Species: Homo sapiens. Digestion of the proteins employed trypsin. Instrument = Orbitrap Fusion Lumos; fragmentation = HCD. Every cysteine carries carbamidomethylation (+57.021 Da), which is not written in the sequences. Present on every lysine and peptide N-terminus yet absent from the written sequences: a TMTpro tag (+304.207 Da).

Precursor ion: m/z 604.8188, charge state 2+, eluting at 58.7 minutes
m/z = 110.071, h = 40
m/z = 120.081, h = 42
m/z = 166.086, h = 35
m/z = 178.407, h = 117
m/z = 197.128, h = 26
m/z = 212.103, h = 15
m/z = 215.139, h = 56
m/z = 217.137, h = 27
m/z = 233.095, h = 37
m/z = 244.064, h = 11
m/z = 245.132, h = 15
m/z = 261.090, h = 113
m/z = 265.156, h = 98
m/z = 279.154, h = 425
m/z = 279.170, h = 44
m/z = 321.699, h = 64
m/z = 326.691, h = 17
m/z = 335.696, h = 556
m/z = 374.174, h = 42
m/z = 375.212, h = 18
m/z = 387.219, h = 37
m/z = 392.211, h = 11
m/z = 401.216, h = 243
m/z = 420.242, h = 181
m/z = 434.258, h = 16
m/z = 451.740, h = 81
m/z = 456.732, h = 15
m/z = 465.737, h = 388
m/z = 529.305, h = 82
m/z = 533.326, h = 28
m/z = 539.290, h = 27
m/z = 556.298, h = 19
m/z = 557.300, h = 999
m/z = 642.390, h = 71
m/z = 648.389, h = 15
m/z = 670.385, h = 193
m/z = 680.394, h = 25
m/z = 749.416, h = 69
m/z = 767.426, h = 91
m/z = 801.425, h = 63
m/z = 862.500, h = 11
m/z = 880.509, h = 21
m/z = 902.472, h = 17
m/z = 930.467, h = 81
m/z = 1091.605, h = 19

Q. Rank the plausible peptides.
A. DHIMEIF - 0.99

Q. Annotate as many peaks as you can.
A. 110.071: Imm-H, 120.081: Imm-F, 166.086: y1, 217.137: int. IM-28, 233.095: int. ME-28, 245.132: int. IM, 261.090: int. ME, 279.170: y2, 374.174: int. IME, 392.211: b4-18^2+, 401.216: b4^2+, 420.242: b1, 456.732: b5-18^2+, 465.737: b5^2+, 529.305: a2, 539.290: b2-18, 557.300: b2, 642.390: a3, 670.385: b3, 801.425: b4, 902.472: a5, 930.467: b5

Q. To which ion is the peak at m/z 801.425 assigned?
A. m/z: 801.425 | Ion: b4 | Description: the first 4 residues (DHIM), charge 1+

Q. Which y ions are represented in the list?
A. y1 and y2.